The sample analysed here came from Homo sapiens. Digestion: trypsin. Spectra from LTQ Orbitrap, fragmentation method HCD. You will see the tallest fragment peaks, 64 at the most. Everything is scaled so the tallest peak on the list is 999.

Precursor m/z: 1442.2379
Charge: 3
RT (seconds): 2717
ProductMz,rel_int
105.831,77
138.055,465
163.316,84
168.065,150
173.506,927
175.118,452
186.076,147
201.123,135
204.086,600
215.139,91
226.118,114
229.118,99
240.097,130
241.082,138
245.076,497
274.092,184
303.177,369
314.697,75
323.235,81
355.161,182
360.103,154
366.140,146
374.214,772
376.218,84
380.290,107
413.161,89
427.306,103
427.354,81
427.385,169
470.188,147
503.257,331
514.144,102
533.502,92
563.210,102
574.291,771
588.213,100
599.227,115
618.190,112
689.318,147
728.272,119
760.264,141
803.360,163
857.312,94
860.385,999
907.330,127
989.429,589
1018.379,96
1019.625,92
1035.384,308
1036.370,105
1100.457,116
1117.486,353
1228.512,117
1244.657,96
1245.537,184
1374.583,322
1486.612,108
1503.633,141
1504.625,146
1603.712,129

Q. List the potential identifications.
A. LDDEDGDFQPQEDEEEDDEETIEVEEQQEGNDAEAQR
Confidence: confident, 99%

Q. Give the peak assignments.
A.
- y1, 175.118
- a2, 201.123
- TI internal, 215.139
- QP internal, 226.118
- b2, 229.118
- DE internal, 245.076
- y2, 303.177
- PQE internal, 355.161
- DDE internal, 360.103
- y3, 374.214
- PQED internal, 470.188
- y4, 503.257
- y5, 574.291
- b5, 588.213
- PQEDE internal, 599.227
- y6, 689.318
- PQEDEE internal, 728.272
- b7, 760.264
- y7, 803.360
- y8, 860.385
- b8, 907.330
- y9, 989.429
- b9, 1035.384
- y10-NH3, 1100.457
- y10, 1117.486
- y11-NH3, 1228.512
- y11, 1245.537
- y12, 1374.583
- y13-NH3, 1486.612
- y13, 1503.633
- y13 13C, 1504.625

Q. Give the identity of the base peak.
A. You are looking at y8 at m/z 860.385, which corresponds to the last 8 residues (GNDAEAQR), charge 1+.

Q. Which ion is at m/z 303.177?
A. The ion at m/z 303.177 is y2, corresponding to the last 2 residues (QR), charge 1+.

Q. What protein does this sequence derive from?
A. Helicase SRCAP (SRCAP, Q6ZRS2), residues 282 to 318.

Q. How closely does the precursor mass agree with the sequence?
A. Calculated m/z 1442.2395 implies an error of -1.1 ppm.